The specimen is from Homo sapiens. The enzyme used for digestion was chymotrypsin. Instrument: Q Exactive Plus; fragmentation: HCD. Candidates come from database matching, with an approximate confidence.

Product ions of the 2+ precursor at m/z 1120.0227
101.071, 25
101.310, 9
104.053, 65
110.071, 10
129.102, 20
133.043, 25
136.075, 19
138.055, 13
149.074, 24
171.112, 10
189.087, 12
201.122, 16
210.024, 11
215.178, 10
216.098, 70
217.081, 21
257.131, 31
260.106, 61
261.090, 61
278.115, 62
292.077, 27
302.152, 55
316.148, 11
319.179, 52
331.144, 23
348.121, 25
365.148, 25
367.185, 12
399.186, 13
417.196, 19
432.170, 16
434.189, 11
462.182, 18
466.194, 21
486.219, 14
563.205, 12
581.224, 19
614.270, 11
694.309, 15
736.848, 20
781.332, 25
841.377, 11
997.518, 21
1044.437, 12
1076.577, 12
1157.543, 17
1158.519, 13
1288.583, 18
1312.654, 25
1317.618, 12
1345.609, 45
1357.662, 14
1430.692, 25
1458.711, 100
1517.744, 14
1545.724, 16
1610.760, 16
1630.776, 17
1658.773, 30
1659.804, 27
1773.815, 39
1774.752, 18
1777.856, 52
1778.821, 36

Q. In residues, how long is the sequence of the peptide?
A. Peptide length = 20 residues.

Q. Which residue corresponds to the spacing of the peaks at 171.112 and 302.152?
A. The spacing of 131.040 matches methionine (M), whose residue mass is 131.040.

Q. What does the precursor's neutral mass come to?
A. Result 2238.031 Da; calc: (m/z − 1.00728) × 2.

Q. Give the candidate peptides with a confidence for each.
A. GLMC[Carbamidomethyl]PADETRTIISLDTSQM (99%)

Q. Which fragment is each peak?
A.
  278.115 y2 +QM
  365.148 y3 +S
  466.194 y4 +T
  581.224 y5 +D
  694.309 y6 +L
  781.332 y7 +S
  1777.856 y16
  171.112 b2 +GL
  302.152 b3 +M
  462.182 b4 +C[Carbamidomethyl]
  1345.609 b12
  1458.711 b13 +I
  1545.724 b14 +S
  260.106 y2-18
  261.090 y2-17
  348.121 y3-17
  563.205 y5-18
  434.189 a4
  1317.618 a12
  1517.744 a14
  316.148 int. SLD
  417.196 int. SLDT
  432.170 int. DTSQ
  101.071 imm. Q
  104.053 imm. M
  133.043 imm. C(cam)